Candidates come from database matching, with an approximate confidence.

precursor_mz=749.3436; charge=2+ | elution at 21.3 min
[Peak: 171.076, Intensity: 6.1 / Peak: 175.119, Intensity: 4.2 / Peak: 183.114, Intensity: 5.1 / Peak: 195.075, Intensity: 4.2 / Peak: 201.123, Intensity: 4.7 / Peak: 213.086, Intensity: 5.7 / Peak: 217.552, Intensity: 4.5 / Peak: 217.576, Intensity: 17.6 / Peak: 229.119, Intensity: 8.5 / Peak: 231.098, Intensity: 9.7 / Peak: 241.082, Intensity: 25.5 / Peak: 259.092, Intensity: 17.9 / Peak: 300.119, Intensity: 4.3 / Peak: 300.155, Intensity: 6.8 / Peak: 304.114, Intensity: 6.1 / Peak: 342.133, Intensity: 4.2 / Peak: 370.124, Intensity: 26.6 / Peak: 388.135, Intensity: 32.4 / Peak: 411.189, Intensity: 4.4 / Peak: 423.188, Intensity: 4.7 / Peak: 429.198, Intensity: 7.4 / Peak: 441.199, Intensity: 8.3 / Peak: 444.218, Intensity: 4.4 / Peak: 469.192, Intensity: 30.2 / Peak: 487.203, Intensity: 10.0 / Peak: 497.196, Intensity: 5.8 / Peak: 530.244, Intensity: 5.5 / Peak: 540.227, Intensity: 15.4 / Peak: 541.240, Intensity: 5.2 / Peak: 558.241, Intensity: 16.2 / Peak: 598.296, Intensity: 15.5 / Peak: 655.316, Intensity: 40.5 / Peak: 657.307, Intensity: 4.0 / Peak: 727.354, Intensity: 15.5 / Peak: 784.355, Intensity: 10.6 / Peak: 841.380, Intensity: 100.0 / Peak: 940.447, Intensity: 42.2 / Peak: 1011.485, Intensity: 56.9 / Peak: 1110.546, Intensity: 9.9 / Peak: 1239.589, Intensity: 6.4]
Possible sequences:
- EEEVAVGEGPGPRGD [high, 99%]
Mods: none | Elemental formula: C61H96N18O26 | Monoisotopic mass: 1496.6743 Da | Error: -1.1 ppm | Explained intensity: 83% | Backbone bonds with an ion: 9 of 14 | Cleavage: one end was not made by the enzyme
Fragment annotation:
  201.123 int EV-CO
  229.119 int EV
  231.098 a2
  241.082 b2-H2O
  259.092 b2
  300.155 int EVA
  370.124 b3-H2O
  388.135 b3
  429.198 int EEVA
  444.218 y4
  469.192 b4-H2O
  487.203 b4
  530.244 a5
  540.227 b5-H2O
  558.241 b5
  598.296 y6
  655.316 y7
  657.307 b6
  784.355 y8
  841.380 y9
  940.447 y10
  1011.485 y11
  1110.546 y12
  1239.589 y13

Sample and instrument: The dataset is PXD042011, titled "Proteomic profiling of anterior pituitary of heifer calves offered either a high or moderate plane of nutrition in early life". The sample was taken from Bos taurus. Sample details: material: anterior pituitary; time: 21 weeks of age. The sample was digested using trypsin. The mass spectrometer used was Q Exactive HF, with HCD as the fragmentation method.